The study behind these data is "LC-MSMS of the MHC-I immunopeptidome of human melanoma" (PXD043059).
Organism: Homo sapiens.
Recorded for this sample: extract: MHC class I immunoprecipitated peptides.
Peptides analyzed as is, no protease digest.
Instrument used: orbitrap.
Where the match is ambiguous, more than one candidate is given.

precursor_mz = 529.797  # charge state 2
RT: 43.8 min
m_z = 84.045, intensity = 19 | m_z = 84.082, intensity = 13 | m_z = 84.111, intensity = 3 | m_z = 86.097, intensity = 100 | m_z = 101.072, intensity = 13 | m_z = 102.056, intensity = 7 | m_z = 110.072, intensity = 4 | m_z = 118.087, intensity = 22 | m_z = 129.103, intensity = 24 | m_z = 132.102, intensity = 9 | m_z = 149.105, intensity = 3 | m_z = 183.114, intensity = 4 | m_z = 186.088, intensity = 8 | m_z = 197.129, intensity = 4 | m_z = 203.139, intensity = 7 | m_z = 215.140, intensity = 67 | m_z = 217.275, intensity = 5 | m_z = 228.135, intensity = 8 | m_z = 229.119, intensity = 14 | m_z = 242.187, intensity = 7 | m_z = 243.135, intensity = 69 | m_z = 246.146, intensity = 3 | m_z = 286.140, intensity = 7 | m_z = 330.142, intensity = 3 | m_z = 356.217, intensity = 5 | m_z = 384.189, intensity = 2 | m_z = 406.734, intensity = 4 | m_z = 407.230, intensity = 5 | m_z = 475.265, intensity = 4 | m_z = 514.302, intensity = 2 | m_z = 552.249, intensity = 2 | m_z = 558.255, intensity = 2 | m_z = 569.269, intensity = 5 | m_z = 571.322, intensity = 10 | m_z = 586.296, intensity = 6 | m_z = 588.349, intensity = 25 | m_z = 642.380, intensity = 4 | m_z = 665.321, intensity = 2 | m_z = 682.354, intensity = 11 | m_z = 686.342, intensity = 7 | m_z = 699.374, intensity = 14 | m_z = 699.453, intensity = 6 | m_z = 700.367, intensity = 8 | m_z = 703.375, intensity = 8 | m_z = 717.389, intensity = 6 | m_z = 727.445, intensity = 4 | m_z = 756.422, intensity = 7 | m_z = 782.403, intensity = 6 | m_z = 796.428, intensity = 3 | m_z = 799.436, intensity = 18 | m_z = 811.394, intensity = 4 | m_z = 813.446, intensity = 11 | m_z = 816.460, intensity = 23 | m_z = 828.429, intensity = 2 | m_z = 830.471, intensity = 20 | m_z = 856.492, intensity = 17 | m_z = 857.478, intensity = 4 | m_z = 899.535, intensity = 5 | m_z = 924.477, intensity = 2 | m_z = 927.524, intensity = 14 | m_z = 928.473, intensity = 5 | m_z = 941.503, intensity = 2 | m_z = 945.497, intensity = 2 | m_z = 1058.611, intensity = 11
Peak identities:
y1 +V	118.087
y2 +Q	246.146
y7	703.375
y8 +I	816.460
y9 +E	945.497
b2 +LE	243.135
b3 +I	356.217
b6 +KGT	642.380
b7 +N	756.422
b8 +G	813.446
b8²⁺	407.230
b9 +Q	941.503
y2-H2O	228.135
y2-NH3	229.119
y3-NH3	286.140
y6-NH3	558.255
y7-NH3	686.342
y8-NH3	799.436
y9-NH3	928.473
b8-NH3	796.428
b9-NH3	924.477
a2	215.140
internal GQ	186.088
internal IK	242.187
internal GTNG	330.142
imm(E-H2O)	84.045
imm(K-NH3)	84.082
imm(L/I)	86.097
imm(Q)	101.072
imm(E)	102.056
Candidate sequences: {"LEIKGTNGQV": "firm, 99%"}
Modified residues: none | Molecular formula: C45H79N13O16 | Explained intensity: 64% | Cleavages seen: 7 of 9 | Protein match: Polyadenylate-binding protein-interacting protein 1 (PAIP1, Q9H074) | Residues: 281-290 | Species: Homo sapiens | Residues whose order the peaks leave open: K4-T6